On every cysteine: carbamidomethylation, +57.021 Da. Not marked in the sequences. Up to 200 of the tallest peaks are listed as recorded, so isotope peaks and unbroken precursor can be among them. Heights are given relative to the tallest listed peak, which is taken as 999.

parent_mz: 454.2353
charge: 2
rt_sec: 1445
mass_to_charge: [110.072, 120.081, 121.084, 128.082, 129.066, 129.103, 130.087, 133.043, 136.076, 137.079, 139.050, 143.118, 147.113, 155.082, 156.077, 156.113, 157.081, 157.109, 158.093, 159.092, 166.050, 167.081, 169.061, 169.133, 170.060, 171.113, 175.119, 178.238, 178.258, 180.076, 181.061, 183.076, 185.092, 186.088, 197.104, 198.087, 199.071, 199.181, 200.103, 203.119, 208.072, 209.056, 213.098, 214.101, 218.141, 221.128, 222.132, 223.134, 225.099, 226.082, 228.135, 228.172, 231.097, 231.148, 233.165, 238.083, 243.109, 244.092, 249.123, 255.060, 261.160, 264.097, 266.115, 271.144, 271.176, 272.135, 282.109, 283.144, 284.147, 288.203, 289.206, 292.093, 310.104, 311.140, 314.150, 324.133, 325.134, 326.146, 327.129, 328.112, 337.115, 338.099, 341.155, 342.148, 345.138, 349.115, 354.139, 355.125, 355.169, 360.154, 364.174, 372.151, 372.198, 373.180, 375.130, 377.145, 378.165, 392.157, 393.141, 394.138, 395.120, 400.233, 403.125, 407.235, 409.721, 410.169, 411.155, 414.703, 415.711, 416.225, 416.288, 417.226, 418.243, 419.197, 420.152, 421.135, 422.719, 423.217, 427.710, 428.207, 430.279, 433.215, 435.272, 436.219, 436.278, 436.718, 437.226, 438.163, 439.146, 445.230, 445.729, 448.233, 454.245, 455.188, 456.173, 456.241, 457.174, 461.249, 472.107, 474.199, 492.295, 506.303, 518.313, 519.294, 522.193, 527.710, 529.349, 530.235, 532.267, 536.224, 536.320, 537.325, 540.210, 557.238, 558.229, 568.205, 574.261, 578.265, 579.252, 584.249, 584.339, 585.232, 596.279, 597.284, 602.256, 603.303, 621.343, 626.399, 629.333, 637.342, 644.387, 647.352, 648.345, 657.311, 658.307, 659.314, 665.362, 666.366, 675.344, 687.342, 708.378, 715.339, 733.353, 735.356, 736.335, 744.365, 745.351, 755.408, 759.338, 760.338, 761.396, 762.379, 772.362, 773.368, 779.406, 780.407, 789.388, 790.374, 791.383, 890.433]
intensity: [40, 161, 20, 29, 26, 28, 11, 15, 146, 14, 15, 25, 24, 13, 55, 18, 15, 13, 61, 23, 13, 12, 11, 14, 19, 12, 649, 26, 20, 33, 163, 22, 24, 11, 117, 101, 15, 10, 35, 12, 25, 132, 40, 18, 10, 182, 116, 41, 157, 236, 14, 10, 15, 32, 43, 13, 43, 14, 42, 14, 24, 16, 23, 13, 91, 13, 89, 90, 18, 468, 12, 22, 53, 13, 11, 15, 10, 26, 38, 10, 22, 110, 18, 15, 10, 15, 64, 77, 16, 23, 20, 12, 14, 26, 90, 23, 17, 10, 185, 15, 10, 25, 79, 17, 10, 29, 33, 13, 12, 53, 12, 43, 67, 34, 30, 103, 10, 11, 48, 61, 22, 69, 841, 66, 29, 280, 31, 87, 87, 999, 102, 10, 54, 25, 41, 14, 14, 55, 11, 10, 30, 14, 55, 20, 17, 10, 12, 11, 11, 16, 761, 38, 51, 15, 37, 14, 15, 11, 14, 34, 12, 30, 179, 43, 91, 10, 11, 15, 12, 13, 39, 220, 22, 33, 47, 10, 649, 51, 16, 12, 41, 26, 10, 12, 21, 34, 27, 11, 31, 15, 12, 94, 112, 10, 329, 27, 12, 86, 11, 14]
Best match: QNETFIR (confidence 99%)
Modifications: none | Monoisotopic mass: 906.4559 Da | Mass error: +0.1 ppm | Explained intensity: 57% | Cleavages seen: 6 of 6 | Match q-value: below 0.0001 | Precursor neutral mass: 906.456 Da
Fragment matches:
mz,ion
120.081,imm F
121.084,imm F 13C
157.109,y1-H2O
158.093,y1-NH3
175.119,y1
221.128,internal TF-CO
225.099,b2-H2O
226.082,b2-NH3
231.097,internal ET
233.165,internal FI-CO
243.109,b2
244.092,internal NE
249.123,internal TF
261.160,internal FI
271.176,y2-NH3
288.203,y2
289.206,y2 13C
327.129,internal NET-H2O
345.138,internal NET
354.139,b3-H2O
355.125,b3-NH3
360.154,internal ETF-H2O
372.151,b3
378.165,internal ETF
418.243,y3-NH3
435.272,y3
436.278,y3 13C
445.230,precursor-H2O++
445.729,precursor-H2O++ 13C
456.173,b4-NH3
457.174,b4-NH3 13C
518.313,y4-H2O
519.294,y4-NH3
536.320,y4
537.325,y4 13C
602.256,b5-H2O
647.352,y5-H2O
665.362,y5
666.366,y5 13C
715.339,b6-H2O
733.353,b6
761.396,y6-H2O
762.379,y6-NH3
779.406,y6
780.407,y6 13C

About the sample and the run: The biological material was derived from Moorella thermoacetica ATCC 39073. Digestion of the proteins employed trypsin. The spectra come from Orbitrap Fusion Lumos, and fragmentation was by HCD.